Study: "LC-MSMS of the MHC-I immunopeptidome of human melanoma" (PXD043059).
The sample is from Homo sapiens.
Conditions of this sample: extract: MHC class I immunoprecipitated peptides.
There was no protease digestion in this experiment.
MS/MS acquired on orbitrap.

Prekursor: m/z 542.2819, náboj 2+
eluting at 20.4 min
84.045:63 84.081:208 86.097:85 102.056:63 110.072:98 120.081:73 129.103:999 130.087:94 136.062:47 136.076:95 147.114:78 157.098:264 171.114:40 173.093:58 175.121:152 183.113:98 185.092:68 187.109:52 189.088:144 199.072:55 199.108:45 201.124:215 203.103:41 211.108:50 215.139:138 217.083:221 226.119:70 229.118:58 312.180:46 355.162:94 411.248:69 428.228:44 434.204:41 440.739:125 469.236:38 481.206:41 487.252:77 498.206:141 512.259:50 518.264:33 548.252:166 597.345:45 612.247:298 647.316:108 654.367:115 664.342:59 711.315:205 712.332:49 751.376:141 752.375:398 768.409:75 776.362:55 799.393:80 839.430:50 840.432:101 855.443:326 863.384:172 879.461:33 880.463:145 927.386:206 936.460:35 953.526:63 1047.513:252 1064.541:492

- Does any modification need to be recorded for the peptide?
  No reportable modification.

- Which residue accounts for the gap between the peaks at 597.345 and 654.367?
  The residue matching the gap of 57.022 is glycine (G), residue mass 57.021.

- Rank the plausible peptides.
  {"EVSNGSVVHR": 0.99}

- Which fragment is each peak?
  84.045 [imm(E-H2O)], 102.056 [a1], 110.072 [imm(H)], 175.121 [y1], 201.124 [a2], 211.108 [b2-H2O], 229.118 [b2], 312.180 [y2], 411.248 [y3], 428.228 [y8 2+], 597.345 [y5], 654.367 [y6], 751.376 [y7-NH3], 768.409 [y7], 855.443 [y8]

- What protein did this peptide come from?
  Zinc finger MYM-type protein 3 (ZMYM3, Q14202), residues 421 to 430.

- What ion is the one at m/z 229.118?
  m/z 229.118 corresponds to b2, i.e. the first 2 residues (EV), charge 1+.

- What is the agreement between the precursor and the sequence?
  Since the calculated m/z is 542.2807, the error works out to +2.2 ppm.